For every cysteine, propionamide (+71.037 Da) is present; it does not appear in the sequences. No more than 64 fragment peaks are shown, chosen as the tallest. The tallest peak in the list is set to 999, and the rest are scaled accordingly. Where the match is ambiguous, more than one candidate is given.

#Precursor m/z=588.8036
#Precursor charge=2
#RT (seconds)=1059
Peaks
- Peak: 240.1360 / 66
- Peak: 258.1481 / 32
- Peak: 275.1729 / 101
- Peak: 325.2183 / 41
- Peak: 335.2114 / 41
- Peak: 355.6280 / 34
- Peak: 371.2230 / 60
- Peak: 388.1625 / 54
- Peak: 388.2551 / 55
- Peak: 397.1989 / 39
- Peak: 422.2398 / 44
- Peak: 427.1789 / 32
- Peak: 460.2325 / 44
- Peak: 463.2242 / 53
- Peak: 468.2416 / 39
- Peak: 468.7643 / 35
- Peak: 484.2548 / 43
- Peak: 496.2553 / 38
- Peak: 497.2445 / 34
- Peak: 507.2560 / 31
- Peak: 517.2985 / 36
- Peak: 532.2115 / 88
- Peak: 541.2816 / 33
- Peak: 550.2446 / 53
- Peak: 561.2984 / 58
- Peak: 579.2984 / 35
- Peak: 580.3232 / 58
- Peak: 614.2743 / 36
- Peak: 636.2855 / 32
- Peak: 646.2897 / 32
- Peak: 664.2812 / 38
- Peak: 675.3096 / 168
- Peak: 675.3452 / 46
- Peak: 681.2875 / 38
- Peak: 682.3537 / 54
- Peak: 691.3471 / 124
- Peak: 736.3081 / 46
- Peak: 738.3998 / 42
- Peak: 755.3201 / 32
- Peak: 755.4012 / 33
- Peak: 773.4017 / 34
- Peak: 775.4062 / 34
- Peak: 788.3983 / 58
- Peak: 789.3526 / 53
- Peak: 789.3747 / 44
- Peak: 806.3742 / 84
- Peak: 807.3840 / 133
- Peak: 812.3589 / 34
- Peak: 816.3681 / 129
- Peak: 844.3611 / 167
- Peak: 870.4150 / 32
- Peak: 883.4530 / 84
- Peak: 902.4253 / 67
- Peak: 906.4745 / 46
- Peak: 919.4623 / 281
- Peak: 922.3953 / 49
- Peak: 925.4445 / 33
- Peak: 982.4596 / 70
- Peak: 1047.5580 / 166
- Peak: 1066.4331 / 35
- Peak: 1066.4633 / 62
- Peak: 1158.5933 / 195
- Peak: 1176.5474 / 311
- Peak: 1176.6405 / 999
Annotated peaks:
  919.4623 y7
  1047.5580 y8
  691.3471 y5
  275.1729 y2
  532.2115 int LDCE
  806.3742 y6
  902.4253 b7
  240.1360 b2-H2O
  371.2230 b3
  388.2551 y3
  789.3526 b6
  460.2325 y7++
  468.2416 b4-H2O
  517.2985 y4
  258.1481 b2
Ranking:
* EKLDCELQK (confidence 0.99)
Modified residues: only the fixed ones; Formula: C49H85N13O18S; Calculated monoisotopic mass: 1175.5856 Da; Share of listed intensity explained: 25%; Bond coverage: 7 of 8; Protein: Calsyntenin-1 (CLSTN1, O94985); Position in protein: 114-122; Organism: Homo sapiens; Order not fixed by the main ion series: Q8-K9

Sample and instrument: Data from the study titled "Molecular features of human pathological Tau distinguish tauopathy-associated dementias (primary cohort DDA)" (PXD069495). The sample originates from Homo sapiens. Sample conditions: material: cerebral cortex; clinical group: chronic traumatic encephalopathy; extract: sarkosyl-insoluble fraction. The digest was prepared with trypsin. Run on timsTOF Pro.